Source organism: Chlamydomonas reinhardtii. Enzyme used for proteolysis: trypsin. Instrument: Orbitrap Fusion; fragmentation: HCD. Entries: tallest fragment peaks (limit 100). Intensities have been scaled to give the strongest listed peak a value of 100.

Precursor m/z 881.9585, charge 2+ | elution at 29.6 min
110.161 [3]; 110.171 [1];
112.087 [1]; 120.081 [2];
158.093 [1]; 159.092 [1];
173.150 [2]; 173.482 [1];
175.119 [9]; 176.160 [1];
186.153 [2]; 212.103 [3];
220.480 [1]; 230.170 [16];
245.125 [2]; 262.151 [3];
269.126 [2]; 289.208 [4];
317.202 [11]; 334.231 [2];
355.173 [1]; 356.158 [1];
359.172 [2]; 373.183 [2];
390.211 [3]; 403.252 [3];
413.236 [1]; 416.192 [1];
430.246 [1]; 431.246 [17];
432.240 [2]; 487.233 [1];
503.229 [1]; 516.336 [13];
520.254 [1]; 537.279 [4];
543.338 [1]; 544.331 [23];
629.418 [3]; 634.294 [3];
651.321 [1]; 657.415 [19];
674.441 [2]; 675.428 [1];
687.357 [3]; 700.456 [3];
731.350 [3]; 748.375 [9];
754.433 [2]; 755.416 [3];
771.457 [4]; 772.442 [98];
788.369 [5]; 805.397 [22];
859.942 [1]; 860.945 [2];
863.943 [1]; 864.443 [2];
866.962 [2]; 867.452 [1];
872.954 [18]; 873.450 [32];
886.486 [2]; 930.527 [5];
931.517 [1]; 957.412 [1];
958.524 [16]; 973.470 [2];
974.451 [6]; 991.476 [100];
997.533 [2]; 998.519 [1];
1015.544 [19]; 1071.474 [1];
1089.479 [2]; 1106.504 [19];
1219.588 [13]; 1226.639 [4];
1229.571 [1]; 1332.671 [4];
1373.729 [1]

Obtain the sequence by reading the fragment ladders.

The precursor at m/z 881.9585 with charge 2+ has a neutral mass of 1761.902 Da.

In the y series, reading runs from the C-terminus and begins at water plus a proton (19.018):
y1 175.119: +156.101 = R
y2 262.151: +87.032 = S
y3 390.211: +128.060 = Q
y4 537.279: +147.068 = F
y5 651.321: +114.042 = N
y6 748.375: +97.054 = P
y7 805.397: +57.022 = G
y8 991.476: +186.079 = W
y9 1106.504: +115.028 = D
y10 1219.588: +113.084 = L/I
y11 1332.671: +113.083 = L/I
End of the y ladder to MH+: 430.24 = a gap that may be N + S, after taking off the terminal +229.16 (this step gives no order)

Stepping through the b ions from the N-terminus, beginning from a proton (1.007):
b1 317.202: +316.195 = S with the terminal +229.16
b2 431.246: +114.044 = N
b3 544.331: +113.085 = L/I
b4 657.415: +113.084 = L/I
b5 772.442: +115.027 = D
b6 958.524: +186.082 = W
b7 1015.544: +57.020 = G
b9 1226.639: +211.095 = a gap that may be N + P (this step gives no order)

Assigned peptide [TMT6plex]-SNLLDWGPNFQSR, theoretical mass 1761.900 Da. Note that the steps do not separate L from I.

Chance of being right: 99%
What each peak is: 175.119: y1, 262.151: y2, 390.211: y3, 537.279: y4, 651.321: y5, 748.375: y6, 805.397: y7, 991.476: y8, 1106.504: y9, 1219.588: y10, 1332.671: y11, 317.202: b1, 431.246: b2, 544.331: b3, 657.415: b4, 772.442: b5, 958.524: b6, 1015.544: b7, 1226.639: b9, 158.093: y1-NH3, 245.125: y2-NH3, 373.183: y3-NH3, 520.254: y4-NH3, 634.294: y5-NH3, 731.350: y6-NH3, 788.369: y7-NH3, 973.470: y8-H2O, 974.451: y8-NH3, 487.233: y8-H2O²⁺, 1089.479: y9-NH3, 413.236: b2-H2O, 754.433: b5-H2O, 755.416: b5-NH3, 997.533: b7-H2O, 998.519: b7-NH3, 289.208: a1, 403.252: a2, 516.336: a3, 629.418: a4, 930.527: a6, 872.954: precursor-H2O²⁺, 873.450: precursor-NH3²⁺, 212.103: int. PN, 269.126: int. GPN, 359.172: int. PNF, 416.192: int. GPNF, 112.087: immonium R-NH3, 120.081: immonium F, 159.092: immonium W, 230.170: whole tag